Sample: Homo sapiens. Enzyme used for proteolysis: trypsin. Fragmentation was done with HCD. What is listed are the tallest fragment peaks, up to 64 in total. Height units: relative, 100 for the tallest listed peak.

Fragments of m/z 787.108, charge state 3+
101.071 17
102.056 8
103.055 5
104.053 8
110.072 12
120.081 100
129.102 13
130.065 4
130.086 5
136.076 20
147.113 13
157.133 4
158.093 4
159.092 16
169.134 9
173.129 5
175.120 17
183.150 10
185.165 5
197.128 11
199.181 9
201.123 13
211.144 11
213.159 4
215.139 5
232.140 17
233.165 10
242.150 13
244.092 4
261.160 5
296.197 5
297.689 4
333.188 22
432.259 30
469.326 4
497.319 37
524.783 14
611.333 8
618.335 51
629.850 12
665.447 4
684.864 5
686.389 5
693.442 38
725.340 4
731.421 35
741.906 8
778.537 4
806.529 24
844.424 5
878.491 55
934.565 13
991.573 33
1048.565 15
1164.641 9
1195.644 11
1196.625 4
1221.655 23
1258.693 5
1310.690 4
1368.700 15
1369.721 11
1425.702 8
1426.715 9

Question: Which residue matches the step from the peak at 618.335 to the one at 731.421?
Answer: Subtraction gives 113.086, which matches the residue mass of leucine or isoleucine (L/I) (113.084).

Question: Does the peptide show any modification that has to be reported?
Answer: None.

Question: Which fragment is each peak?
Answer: y1 175.120, y2 232.140, y3 333.188, y4 432.259, y5 618.335, y6 731.421, y7 878.491, y8 991.573, y10 1195.644, y11 1310.690, y12 1425.702, b4 497.319, b5++ 297.689, b6 693.442, b7 806.529, b10 1164.641, b11 1221.655, b11++ 611.333, b12++ 684.864, y1-NH3 158.093, a4 469.326, a6 665.447, int. PV-CO 169.134, int. VT-CO 173.129, int. IP-CO 183.150, int. VL-CO 185.165, int. PV 197.128, int. VT 201.123, int. IP 211.144, int. VL 213.159, int. FL-CO 233.165, int. LQ 242.150, int. QD 244.092, int. FL 261.160, immonium Q 101.071, immonium F 120.081, immonium W 159.092, y12 isotope 1426.715

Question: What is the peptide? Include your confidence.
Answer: RLNIPVLQDDGFLFLWVTGR (high, 99%)

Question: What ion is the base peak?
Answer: m/z: 120.081 | Ion: immonium F | Description: the immonium ion of phenylalanine

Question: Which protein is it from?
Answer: N(6)-adenosine-methyltransferase catalytic subunit METTL3 (METTL3, Q86U44), residues 416 to 435.

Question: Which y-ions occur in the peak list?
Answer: y1, y2, y3, y4, y5, y6, y7, y8, y10, y11 and y12.

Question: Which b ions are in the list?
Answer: b4, b5, b6, b7, b10, b11 and b12.